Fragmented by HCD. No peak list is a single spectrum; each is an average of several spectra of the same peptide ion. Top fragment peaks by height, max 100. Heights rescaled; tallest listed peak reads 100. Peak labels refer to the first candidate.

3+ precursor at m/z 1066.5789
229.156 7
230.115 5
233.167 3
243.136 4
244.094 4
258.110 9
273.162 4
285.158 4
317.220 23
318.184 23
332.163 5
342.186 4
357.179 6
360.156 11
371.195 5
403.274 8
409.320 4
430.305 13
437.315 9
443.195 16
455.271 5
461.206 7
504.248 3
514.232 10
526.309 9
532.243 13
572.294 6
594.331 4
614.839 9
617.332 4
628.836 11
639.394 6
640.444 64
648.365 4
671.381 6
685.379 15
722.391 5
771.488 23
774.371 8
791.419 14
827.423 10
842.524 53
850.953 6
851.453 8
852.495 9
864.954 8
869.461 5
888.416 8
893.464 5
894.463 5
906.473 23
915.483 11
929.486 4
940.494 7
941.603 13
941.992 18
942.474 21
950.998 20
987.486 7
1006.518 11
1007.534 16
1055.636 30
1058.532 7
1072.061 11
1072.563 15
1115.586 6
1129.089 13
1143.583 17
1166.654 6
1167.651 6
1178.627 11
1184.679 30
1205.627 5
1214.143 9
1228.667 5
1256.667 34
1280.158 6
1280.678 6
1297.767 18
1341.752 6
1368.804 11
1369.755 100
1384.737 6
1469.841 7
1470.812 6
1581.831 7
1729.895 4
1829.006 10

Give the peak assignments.
317.22,y3
430.31,y4
640.44,y6
771.49,y7
842.52,y8
1055.64,y10
1184.68,y11
1297.77,y12
1368.80,y13
1469.84,y14
1829.01,y17
318.18,b3
594.33,b5
722.39,b6
869.46,b7
1006.52,b8
1143.58,b9
572.29,b9(2+)
1256.67,b10
628.84,b10(2+)
1369.76,b11
685.38,b11(2+)
1581.83,b13
791.42,b13(2+)
864.95,b14(2+)
915.48,b15(2+)
951.00,b16(2+)
1007.53,b17(2+)
1072.06,b18(2+)
1129.09,b19(2+)
1178.63,b20(2+)
1214.14,b21(2+)
1384.74,b24(2+)
1167.65,y11-17
851.45,b7-18
906.47,b15-18(2+)
941.99,b16-18(2+)
1205.63,b21-17(2+)
1115.59,a9
1228.67,a10
1341.75,a11
243.14,internal LE
244.09,internal EN
285.16,internal NVA
342.19,internal MPL
357.18,internal LEN
360.16,internal PDF
437.32,internal PLLI
455.27,internal MPLL
461.21,internal PDFT
532.24,internal PDFTA
1072.56,b18(2+) iso1

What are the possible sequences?
* LGFIYQFHHLLPDFTALENVAMPLLIGK - 99%

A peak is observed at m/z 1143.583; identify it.
It is b9 at m/z 1143.583: the first 9 residues (LGFIYQFHH), charge 1+.

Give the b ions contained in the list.
b3, b5, b6, b7, b8, b9, b10, b11, b13, b14, b15, b16, b17, b18, b19, b20, b21 and b24.

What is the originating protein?
Lipoprotein-releasing system ATP-binding protein LolD (lolD, P75957), residues 89 to 116.

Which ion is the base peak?
At m/z 1369.755 the ion is b11, which denotes the first 11 residues (LGFIYQFHHLL), charge 1+.